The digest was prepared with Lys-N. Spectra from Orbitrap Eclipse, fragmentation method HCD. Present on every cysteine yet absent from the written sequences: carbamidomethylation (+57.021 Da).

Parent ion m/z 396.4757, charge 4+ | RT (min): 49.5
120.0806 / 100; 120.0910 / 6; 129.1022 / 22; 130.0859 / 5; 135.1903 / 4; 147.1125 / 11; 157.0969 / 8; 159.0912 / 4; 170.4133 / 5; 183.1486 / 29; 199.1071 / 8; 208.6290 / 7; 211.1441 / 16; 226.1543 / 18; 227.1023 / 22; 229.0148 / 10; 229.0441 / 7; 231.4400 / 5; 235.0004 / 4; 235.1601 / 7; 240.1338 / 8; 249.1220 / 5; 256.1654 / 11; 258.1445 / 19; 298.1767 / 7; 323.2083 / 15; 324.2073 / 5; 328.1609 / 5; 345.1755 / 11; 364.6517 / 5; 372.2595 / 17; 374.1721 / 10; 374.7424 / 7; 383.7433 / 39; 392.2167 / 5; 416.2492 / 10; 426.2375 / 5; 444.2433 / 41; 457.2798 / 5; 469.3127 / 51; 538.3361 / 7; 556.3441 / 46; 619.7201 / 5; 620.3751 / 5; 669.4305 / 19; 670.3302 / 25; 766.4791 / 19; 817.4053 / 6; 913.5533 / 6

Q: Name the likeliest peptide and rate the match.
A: KESVPEFPLSPPKK
ID confidence: very high

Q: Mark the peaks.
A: y(1) (147.11); y(3) (372.26); y(4) (469.31); y(4)++ (235.16); y(5) (556.34); y(6) (669.43); y(7) (766.48); y(7)++ (383.74); y(7)+++ (256.17); y(8) (913.55); y(8)++ (457.28); b(2) (258.14); b(3) (345.18); b(4) (444.24); b(7) (817.41); y(1)-H2O (129.10); y(1)-NH3 (130.09); y(5)-H2O (538.34); y(7)-H2O++ (374.74); b(2)-H2O (240.13); b(4)-H2O (426.24); a(4) (416.25); precursor-NH3++++ (392.22); int. PL-CO (183.15); int. PE-CO (199.11); int. PL (211.14); int. PK (226.15); int. PE (227.10); int. PLS (298.18); int. PPK (323.21); int. PEF (374.17); int. PLSPPK (620.38); imm F (120.08)

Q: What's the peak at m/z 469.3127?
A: The peak at m/z 469.3127 is assigned to y(4), which represents the last 4 residues (PPKK), charge 1+.

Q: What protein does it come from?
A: Stathmin (STMN1, P16949), residues 29 to 42.